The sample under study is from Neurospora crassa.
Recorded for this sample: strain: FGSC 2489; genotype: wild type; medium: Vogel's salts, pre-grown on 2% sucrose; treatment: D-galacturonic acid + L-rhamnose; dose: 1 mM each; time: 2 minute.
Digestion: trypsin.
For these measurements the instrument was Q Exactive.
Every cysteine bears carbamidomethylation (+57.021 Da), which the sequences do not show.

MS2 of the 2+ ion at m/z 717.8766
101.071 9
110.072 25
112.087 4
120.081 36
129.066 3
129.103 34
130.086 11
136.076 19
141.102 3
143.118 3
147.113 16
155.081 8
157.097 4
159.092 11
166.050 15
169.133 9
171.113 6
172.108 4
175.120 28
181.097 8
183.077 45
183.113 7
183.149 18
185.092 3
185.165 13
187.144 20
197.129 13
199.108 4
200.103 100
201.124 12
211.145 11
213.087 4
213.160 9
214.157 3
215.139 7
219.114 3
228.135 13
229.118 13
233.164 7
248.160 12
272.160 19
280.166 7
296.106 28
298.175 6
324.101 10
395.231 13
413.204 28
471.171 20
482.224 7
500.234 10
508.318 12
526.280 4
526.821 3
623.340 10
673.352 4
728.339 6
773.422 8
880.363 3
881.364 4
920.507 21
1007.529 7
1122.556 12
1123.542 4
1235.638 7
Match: AQIDSPTVDIFTK (almost certain, 99%)
Mods: none
Matched intensity: 48%
Cleavages seen: 9 of 12
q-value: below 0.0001
Protein match: mRNA splicing protein (NCU10810, A7UW79)
Protein's organism: Neurospora crassa
Measured neutral mass: 1433.739 Da
Residues the ladder does not order: A1-Q2, P6-V8
Explained peaks:
101.071 Q immonium
120.081 F immonium
129.103 y1-H2O
130.086 y1-NH3
147.113 y1
172.108 a2
183.077 b2-NH3
200.103 b2
248.160 y2
280.166 int. PTV-H2O
298.175 int. PTV
395.231 y3
413.204 int. IDSP
508.318 y4
623.340 y5
673.352 y12-H2O++
920.507 y8
1007.529 y9
1122.556 y10
1235.638 y11